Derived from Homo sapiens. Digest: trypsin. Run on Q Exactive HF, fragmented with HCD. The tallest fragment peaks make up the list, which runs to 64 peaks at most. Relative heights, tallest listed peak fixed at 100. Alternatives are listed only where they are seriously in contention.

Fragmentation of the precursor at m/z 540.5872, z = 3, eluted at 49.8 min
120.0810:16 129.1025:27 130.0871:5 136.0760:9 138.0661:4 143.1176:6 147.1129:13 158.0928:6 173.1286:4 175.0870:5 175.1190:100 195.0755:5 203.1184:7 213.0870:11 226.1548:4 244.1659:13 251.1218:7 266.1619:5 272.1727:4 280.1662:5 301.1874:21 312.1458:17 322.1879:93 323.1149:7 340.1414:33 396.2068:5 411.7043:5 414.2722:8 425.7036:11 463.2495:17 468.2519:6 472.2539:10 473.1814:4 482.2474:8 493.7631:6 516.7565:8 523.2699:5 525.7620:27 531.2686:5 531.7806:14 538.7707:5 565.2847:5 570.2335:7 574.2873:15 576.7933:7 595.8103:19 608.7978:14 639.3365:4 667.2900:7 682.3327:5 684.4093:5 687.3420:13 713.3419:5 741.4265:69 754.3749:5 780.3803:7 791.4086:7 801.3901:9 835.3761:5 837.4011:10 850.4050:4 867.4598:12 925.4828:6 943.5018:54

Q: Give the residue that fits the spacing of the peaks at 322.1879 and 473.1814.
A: Difference 150.9935, in line with cysteine (C) with trioxidation (residue mass 150.9939).

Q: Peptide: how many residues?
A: 13 residues long.

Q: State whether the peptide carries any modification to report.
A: Yes; oxidation on M4 and trioxidation on C11.

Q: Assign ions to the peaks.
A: 175.1190 [y1]; 322.1879 [y2]; 473.1814 [y3]; 570.2335 [y4]; 266.1619 [b2]; 713.3419 [b6]; 850.4050 [b7]; 425.7036 [b7²⁺]; 482.2474 [b8²⁺]; 525.7620 [b9²⁺]; 574.2873 [b10²⁺]; 158.0928 [y1-NH3]; 516.7565 [b9-H2O²⁺]; 565.2847 [b10-H2O²⁺]; 120.0810 [imm(F)]

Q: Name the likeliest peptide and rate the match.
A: HKNM[+15.9949]SVHLSPC[+47.9847]FR
Confidence in the match: probable
Could also be: none

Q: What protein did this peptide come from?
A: Small ribosomal subunit protein uS17 (RPS11, P62280), residues 106 to 118.

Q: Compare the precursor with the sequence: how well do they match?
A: Error in ppm: +3.3 (calculated m/z 540.5854).

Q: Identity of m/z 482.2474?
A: The identity of the m/z 482.2474 peak is b8²⁺: the first 8 residues (HKNMSVHL), charge 2+.